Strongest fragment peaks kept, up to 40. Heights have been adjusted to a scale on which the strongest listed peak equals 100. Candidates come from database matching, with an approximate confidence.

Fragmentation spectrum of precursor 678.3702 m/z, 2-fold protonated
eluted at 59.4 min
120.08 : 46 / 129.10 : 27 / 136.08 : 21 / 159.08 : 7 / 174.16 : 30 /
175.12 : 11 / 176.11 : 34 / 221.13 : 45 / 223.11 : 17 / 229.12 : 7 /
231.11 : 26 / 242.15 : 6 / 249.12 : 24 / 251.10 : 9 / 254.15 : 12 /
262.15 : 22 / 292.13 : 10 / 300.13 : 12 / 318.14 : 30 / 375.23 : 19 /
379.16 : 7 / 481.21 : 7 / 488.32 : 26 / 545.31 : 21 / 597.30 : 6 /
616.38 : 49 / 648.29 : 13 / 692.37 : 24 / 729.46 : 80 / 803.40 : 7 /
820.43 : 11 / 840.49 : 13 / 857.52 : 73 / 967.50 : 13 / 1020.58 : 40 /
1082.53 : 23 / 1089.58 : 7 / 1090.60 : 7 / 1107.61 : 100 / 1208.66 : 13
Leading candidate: FTSYQLQLLSR
Match confidence: confident, 99%
Mods: none; Elemental formula: C62H98N16O18; Share of listed intensity explained: 76%; Species: Candida albicans; Observed mass: 1354.726 Da; Order not fixed by the main ion series: none
Interpreted peaks: y1 +R = 175.12, y2 +S = 262.15, y3 +L = 375.23, y4 +L = 488.32, y5 +Q = 616.38, y6 +L = 729.46, y7 +Q = 857.52, y8 +Y = 1020.58, y9 +S = 1107.61, y10 +T = 1208.66, b2 +FT = 249.12, y7-NH3 = 840.49, y9-NH3 = 1090.60, y9-H2O^2 = 545.31, b2-H2O = 231.11, b3-H2O = 318.14, b4-H2O = 481.21, a2 = 221.13, int SY-CO = 223.11, int QL = 242.15, int SY = 251.10, int YQ = 292.13, int SYQ = 379.16, imm. F = 120.08, imm. Y = 136.08

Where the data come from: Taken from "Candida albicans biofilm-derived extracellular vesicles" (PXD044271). Source species: Candida albicans. Conditions of this sample: strain: SC5314; material: biofilm-derived extracellular vesicles; medium: RPMI 1640 with HEPES; time: 48 h biofilm growth. The digesting enzyme was trypsin. Run on Q Exactive HF.